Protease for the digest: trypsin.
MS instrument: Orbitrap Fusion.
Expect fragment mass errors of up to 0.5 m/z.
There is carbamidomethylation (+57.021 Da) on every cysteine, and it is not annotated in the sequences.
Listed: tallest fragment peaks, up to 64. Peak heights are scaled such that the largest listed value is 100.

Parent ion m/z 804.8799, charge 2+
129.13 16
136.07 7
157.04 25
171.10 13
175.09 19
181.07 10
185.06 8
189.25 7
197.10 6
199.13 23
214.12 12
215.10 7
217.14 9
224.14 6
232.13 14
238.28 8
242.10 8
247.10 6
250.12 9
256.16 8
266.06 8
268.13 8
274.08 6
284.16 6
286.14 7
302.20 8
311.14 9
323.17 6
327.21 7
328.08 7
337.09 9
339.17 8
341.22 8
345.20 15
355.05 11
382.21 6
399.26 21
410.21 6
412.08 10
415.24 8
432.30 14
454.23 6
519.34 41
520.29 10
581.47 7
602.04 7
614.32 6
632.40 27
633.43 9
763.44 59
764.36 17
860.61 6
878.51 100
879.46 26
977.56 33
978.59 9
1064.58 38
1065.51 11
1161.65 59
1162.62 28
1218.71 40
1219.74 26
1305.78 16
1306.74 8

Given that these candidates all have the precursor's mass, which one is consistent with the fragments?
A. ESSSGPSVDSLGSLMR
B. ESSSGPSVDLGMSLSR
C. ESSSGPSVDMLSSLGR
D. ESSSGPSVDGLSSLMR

It's C: ESSSGPSVDMLSSLGR. Matched b and y ions per candidate: 11 for A, 11 for B, 15 for C and 11 for D.

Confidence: firm
Annotation: 175.09 y(1), 232.13 y(2), 345.20 y(3), 432.30 y(4), 519.34 y(5), 632.40 y(6), 763.44 y(7), 878.51 y(8), 977.56 y(9), 1064.58 y(10), 1161.65 y(11), 581.47 y(11)++, 1218.71 y(12), 1305.78 y(13), 217.14 b(2), 214.12 y(2)-H2O, 327.21 y(3)-H2O, 415.24 y(4)-NH3, 860.61 y(8)-H2O, 199.13 b(2)-H2O, 286.14 b(3)-H2O, 614.32 b(7)-H2O, 189.25 a(2), 520.29 y(5) M+1, 633.43 y(6) M+1, 764.36 y(7) M+1, 879.46 y(8) M+1, 978.59 y(9) M+1, 1065.51 y(10) M+1, 1162.62 y(11) M+1, 1219.74 y(12) M+1, 1306.74 y(13) M+1